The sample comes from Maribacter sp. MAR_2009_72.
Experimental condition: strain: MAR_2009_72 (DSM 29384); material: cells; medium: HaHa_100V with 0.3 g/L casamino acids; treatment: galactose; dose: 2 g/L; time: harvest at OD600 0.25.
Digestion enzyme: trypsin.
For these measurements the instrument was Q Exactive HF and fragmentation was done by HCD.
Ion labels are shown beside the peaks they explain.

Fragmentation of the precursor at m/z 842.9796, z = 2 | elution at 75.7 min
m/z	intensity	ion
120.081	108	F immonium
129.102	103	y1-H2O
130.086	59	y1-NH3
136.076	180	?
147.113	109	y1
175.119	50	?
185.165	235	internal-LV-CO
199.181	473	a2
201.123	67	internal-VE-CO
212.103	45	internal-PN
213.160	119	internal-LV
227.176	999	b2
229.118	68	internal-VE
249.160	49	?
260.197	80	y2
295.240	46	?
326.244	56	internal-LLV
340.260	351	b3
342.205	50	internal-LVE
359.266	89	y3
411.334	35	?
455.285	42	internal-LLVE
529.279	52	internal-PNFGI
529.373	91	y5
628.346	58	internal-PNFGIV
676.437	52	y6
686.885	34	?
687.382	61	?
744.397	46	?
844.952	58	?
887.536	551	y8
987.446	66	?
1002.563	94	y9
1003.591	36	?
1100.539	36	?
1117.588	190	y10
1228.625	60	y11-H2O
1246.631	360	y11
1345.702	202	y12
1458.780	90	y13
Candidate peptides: {"ILLVEDDPNFGIVLK": "99%"}
Elemental formula: C79H129N17O23
Bond coverage: 11 of 14
Observed mass: 1683.945 Da
Order taken from the database: P8-N9, G11-I12